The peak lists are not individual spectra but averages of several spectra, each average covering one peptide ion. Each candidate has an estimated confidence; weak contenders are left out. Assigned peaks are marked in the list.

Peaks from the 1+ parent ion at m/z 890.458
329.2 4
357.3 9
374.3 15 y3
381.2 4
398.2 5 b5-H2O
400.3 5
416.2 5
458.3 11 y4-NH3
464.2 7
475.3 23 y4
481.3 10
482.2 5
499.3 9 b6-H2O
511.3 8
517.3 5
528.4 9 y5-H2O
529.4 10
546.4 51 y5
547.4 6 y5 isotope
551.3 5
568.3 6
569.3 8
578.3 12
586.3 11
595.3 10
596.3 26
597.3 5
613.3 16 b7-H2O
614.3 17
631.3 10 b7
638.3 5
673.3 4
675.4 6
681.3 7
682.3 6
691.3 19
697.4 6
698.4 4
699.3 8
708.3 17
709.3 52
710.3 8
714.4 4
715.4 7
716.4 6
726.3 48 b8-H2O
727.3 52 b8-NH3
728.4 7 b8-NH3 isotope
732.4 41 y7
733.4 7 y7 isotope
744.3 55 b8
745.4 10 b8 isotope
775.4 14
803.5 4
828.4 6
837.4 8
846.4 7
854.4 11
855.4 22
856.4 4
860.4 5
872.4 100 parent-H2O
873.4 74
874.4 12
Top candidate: SAGEATNLK (confidence 0.99)
Chemical formula: C36H63N11O15
Calculated mass: 889.4505 Da
Explained intensity: 49%
Organism: Gallus gallus

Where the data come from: The origin of the sample is Gallus gallus. The fragmentation method was CID. Fragment masses are of low resolution, good to about 0.5 m/z.